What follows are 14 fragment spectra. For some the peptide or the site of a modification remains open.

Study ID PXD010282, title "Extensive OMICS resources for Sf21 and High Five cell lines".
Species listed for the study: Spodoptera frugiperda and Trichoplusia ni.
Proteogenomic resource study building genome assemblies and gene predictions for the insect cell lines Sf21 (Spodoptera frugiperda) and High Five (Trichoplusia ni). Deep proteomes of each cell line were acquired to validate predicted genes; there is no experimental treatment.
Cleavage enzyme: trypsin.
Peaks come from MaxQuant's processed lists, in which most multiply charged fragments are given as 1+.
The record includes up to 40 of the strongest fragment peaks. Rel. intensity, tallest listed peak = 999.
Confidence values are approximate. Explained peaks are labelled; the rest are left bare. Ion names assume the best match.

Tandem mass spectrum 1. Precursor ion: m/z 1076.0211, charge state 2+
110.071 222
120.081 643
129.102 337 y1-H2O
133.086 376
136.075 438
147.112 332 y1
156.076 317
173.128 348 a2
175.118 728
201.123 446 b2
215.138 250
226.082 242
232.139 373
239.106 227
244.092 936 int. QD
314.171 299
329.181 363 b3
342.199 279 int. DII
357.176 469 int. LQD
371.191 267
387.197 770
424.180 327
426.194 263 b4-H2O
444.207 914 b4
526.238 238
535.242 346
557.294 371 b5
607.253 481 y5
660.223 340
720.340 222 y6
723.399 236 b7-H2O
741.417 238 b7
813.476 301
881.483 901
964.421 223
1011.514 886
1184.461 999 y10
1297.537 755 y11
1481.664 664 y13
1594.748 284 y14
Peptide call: SLQDIIAILGM[Dioxidation]DELSEEDK
Confidence: strong
Also possible: none

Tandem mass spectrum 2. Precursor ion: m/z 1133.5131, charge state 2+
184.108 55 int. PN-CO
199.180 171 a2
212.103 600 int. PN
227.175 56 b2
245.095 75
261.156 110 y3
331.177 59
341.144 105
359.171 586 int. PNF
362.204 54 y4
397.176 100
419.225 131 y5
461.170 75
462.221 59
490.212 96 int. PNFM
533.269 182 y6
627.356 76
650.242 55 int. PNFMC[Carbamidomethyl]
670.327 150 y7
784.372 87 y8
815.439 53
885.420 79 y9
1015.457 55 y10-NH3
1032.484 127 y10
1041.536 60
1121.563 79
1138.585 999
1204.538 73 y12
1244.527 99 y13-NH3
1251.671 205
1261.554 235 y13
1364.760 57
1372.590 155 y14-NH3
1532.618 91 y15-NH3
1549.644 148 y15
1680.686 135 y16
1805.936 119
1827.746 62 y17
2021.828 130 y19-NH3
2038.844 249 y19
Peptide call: IIPNFMC[Carbamidomethyl]QGGDFTNHNGTGGK selected as M+1
Confidence: strong
Also possible: IIPDFMC[Carbamidomethyl]QGGDFTNHNGTGGK (very weak)
Another sequence also explains some of the peaks.

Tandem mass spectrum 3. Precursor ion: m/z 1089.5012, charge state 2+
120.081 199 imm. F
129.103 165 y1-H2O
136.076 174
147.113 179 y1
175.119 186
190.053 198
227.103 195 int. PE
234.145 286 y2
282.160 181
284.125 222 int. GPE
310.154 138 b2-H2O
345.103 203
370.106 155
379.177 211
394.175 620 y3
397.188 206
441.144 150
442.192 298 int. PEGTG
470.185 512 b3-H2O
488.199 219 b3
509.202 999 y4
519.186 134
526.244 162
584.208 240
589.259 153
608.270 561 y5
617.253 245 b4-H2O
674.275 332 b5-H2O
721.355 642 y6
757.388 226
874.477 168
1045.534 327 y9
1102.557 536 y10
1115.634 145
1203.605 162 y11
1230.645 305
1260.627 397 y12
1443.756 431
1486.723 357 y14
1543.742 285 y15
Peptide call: [Formyl]-IWC[Carbamidomethyl]FGPEGTGPNILVDC[Carbamidomethyl]SK
Confidence: weak
Also possible: none

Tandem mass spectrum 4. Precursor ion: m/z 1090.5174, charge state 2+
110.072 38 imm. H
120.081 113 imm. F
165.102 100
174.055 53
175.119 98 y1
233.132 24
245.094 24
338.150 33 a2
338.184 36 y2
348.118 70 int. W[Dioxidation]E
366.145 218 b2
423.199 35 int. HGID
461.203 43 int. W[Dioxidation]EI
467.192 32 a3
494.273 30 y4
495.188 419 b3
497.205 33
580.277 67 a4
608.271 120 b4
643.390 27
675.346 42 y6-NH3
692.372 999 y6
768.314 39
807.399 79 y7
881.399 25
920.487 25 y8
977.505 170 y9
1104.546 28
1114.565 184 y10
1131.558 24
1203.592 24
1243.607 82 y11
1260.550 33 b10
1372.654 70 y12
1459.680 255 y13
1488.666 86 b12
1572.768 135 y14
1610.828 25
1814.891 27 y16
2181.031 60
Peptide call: FW[Dioxidation]EIISEEHGIDPTGVYR
Confidence: strong
Also possible: none

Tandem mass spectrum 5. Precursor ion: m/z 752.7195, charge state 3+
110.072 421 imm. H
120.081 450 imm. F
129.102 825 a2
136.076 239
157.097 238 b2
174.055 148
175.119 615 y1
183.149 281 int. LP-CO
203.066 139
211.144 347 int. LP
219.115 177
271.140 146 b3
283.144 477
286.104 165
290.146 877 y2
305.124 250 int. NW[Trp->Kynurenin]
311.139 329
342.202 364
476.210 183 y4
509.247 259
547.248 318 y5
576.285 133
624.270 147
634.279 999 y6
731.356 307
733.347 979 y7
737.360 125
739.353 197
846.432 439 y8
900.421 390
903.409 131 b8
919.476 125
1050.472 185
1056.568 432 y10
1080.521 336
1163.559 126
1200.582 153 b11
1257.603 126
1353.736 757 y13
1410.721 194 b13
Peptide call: GVNW[Trp->Kynurenin]ASFHPSLPLIVSAADDR
Confidence: strong
Also possible: none

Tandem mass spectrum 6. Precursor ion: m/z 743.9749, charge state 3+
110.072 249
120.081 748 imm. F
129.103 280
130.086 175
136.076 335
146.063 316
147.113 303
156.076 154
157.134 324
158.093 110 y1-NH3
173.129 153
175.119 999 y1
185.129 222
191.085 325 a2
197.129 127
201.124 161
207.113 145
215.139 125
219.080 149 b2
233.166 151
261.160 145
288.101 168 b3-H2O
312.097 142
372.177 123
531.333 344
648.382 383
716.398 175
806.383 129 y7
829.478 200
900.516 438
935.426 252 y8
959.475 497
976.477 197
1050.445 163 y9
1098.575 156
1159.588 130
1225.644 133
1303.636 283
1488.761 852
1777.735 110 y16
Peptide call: MSSFGDFVAISDEC[Carbamidomethyl]DAITAR with a calcium ion in place of two protons (+37.947 Da) (unlocalised)
Confidence: weak
Also possible: none

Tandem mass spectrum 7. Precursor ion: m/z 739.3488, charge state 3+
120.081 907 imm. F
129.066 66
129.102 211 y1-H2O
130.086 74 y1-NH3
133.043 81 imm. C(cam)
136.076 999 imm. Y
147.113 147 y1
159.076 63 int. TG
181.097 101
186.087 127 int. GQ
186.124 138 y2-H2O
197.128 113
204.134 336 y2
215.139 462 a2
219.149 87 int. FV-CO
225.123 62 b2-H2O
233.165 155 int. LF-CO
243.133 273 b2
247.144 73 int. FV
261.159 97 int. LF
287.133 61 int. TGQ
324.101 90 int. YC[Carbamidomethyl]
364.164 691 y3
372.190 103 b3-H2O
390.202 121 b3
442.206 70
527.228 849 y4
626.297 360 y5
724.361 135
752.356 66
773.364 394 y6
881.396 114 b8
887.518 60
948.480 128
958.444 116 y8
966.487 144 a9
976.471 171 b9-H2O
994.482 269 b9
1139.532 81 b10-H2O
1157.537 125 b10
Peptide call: ELFIAPEGLYTGQFVYC[Carbamidomethyl]GK + an aluminium ion in place of three protons (+23.958 Da) (site open)
Confidence: strong
Also possible: none

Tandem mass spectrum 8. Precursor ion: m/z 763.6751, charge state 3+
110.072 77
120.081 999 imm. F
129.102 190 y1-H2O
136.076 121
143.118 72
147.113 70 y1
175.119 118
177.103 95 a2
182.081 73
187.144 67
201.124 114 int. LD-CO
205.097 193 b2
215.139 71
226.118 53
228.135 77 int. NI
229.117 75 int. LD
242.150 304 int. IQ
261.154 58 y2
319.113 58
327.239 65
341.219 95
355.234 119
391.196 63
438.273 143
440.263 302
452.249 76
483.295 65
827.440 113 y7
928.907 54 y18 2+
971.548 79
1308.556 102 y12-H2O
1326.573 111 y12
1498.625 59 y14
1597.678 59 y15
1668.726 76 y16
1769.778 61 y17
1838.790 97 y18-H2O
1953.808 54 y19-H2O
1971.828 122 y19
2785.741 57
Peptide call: FGLDSTAVGDEGGFAPNIQNNK with a calcium ion in place of two protons (+37.947 Da); the site is not settled
Confidence: strong
Also possible: none

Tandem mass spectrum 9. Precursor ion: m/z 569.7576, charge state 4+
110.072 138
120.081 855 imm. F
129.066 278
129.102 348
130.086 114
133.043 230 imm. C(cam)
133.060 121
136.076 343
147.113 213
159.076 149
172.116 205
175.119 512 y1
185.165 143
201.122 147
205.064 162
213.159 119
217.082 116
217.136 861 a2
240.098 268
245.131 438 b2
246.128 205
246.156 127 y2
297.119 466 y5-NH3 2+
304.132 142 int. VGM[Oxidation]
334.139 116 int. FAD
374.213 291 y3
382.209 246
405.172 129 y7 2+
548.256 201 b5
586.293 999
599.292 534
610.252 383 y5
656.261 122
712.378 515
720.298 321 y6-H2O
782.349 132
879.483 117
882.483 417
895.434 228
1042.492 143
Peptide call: MLVGM[Oxidation]VDC[Carbamidomethyl]IFADVAQPDQAR, carrying an aluminium ion in place of three protons (+23.958 Da) at an undetermined site
Confidence: weak
Also possible: none

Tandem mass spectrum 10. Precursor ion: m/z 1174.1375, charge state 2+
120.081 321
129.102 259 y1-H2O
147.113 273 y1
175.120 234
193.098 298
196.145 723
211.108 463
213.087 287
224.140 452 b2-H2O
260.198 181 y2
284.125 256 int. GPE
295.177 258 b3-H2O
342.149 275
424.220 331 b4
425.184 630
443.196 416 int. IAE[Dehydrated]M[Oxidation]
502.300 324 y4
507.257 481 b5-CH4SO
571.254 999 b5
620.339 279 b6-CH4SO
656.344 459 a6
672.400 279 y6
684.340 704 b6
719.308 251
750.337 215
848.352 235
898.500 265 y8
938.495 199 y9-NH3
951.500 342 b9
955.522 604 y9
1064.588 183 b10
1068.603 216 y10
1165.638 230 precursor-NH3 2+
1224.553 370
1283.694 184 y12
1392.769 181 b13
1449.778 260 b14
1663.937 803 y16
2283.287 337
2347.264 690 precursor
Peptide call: QIAE[Dehydrated]M[Oxidation]LPGILSQLGPEGLNQLK
Confidence: moderate
Also possible: none

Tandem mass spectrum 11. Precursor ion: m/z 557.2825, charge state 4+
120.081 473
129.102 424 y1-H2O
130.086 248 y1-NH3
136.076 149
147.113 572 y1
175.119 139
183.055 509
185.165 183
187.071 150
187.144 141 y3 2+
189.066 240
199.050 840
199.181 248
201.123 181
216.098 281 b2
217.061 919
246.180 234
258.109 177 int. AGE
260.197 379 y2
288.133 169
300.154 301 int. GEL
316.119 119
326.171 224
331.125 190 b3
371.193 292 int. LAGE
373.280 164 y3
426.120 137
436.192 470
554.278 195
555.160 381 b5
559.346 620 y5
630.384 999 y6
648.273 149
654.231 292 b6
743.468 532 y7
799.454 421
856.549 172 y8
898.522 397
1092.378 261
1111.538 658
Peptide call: SQDAEVGDGTTSVVILAGELLK, carrying an aluminium ion in place of three protons (+23.958 Da) at an undetermined site
Confidence: strong
Also possible: none

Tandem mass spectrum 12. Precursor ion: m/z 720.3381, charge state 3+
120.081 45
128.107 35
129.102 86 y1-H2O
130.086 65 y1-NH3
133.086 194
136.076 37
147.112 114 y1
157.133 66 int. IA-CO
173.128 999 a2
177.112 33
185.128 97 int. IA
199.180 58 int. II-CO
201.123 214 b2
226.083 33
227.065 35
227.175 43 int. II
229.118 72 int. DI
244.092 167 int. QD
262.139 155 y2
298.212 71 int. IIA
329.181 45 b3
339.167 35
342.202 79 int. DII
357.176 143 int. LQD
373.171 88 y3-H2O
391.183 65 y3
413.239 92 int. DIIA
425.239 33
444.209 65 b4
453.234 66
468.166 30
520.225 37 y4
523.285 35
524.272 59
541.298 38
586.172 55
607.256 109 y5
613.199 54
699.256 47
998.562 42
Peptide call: SLQDIIAILGM[Oxidation]DELSEEDK + an aluminium ion in place of three protons (+23.958 Da) (site open)
Confidence: weak
Also possible: none

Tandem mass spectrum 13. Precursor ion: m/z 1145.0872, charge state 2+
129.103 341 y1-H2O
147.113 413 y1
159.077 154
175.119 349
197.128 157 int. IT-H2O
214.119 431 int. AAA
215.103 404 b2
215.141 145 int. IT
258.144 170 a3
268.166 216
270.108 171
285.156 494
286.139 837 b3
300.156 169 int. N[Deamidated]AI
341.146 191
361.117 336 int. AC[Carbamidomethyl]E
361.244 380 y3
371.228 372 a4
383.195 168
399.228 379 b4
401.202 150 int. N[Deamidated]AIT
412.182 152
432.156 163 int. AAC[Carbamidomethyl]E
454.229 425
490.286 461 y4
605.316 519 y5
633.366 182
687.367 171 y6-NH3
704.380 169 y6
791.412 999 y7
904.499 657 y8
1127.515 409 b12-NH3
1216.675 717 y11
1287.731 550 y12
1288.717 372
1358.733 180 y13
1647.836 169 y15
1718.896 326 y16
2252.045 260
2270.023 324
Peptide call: VN[Deamidated]AITAAC[Carbamidomethyl]EAAAQILSVDETIK
Confidence: strong
Also possible: none

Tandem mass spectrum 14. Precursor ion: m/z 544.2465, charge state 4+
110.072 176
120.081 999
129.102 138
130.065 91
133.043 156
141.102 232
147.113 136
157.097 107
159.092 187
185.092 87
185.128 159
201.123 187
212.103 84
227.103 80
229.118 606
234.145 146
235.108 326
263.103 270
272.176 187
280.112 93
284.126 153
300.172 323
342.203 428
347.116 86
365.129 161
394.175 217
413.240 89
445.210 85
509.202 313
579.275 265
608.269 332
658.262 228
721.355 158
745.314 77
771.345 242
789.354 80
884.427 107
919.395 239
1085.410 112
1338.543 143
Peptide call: unidentified